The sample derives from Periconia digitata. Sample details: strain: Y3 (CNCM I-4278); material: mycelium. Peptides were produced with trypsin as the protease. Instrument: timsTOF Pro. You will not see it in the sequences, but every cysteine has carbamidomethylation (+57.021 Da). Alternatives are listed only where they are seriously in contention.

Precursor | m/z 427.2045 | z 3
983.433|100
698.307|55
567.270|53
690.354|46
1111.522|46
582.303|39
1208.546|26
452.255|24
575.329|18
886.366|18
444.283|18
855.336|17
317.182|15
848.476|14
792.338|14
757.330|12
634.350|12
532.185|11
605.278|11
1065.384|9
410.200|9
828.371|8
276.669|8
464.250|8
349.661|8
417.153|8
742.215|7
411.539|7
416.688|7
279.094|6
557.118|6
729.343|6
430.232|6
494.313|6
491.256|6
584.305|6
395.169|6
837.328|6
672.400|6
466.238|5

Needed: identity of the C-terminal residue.
Lysine, K.

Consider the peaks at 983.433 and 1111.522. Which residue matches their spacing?
Between the peaks lies a gap of 128.089, matching lysine (K), for which the residue mass is 128.095.

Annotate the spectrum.
y(4) = 452.255; y(5) = 567.270; y(6) = 698.307; y(6)++ = 349.661; y(8) = 886.366; y(9) = 983.433; y(10) = 1111.522; b(6) = 582.303; b(8) = 828.371; internal PGMMD = 532.185

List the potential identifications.
APKPGMMDFTGK (prob. 0.99)